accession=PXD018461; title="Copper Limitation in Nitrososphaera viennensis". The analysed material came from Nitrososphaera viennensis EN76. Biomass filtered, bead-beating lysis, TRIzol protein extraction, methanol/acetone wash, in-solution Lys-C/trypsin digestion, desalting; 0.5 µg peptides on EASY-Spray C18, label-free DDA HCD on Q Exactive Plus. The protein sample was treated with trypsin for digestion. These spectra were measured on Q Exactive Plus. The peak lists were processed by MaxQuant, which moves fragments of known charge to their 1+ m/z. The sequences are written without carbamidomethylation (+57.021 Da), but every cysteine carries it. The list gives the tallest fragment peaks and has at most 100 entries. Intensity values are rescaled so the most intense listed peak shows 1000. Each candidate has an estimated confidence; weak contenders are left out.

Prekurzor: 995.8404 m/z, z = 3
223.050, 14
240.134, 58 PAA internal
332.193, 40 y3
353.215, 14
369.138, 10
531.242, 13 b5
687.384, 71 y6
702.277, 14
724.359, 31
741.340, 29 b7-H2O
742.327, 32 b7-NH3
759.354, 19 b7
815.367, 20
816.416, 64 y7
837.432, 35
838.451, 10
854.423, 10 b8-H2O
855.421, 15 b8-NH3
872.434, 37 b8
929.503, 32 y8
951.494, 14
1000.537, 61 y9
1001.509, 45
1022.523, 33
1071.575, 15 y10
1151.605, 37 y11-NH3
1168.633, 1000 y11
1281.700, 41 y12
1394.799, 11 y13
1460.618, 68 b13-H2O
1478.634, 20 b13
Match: SISNEDLLETDCTILIPAALENQINAK (99%)
Modifications: only the fixed ones
Elemental formula: C127H213N33O47S
Calculated mass: 2984.5012 Da
Error: -0.6 ppm
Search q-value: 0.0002
Protein match: Glutamate dehydrogenase (gdhA, A0A060HPJ2)
Protein positions: 277-303
Protein's organism: Nitrososphaera viennensis
Precursor neutral mass: 2984.499 Da
Residues whose order the peaks leave open: S1-E5, D6-L7, E9-T13, N22-I24, N25-K27